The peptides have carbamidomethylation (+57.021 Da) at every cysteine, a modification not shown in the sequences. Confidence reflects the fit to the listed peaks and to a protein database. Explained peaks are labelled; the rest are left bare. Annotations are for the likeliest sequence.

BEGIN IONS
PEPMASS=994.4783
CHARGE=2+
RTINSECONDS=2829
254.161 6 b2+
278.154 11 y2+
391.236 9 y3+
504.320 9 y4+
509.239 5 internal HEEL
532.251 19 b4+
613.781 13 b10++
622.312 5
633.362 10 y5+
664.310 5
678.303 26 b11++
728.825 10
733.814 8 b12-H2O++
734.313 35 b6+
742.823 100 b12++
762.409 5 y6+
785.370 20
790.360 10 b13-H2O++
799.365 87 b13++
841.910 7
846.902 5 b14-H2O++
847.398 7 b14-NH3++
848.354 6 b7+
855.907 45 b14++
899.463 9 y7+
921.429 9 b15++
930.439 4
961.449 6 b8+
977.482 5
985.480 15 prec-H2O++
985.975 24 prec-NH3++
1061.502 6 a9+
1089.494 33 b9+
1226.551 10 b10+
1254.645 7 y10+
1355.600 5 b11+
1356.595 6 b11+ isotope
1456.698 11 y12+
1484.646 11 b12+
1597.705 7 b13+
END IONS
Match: RPYDSDNLQHEELLMK - near certain, 99%
Modifications: none | Chemical formula: C85H134N24O29S | Calculated monoisotopic mass: 1986.9469 Da | Explained intensity: 91% | Backbone bonds with an ion: 12 of 15 | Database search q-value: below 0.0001 | Source protein: ELMO domain-containing protein 2 (ELMOD2, Q8IZ81) | Measured neutral mass: 1986.942 Da | Residues the ladder does not order: R1-P2, Y3-D4, S5-D6

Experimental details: The sample comes from Homo sapiens. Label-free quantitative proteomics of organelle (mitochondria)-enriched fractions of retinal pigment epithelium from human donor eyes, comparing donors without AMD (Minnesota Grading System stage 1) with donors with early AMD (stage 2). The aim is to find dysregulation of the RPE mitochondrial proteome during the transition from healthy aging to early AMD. Sample details: material: retinal pigment epithelium, organelle-enriched fraction; clinical group: early AMD (Minnesota Grading System stage 2). The sample was digested using trypsin. Which instrument? Orbitrap Fusion Lumos.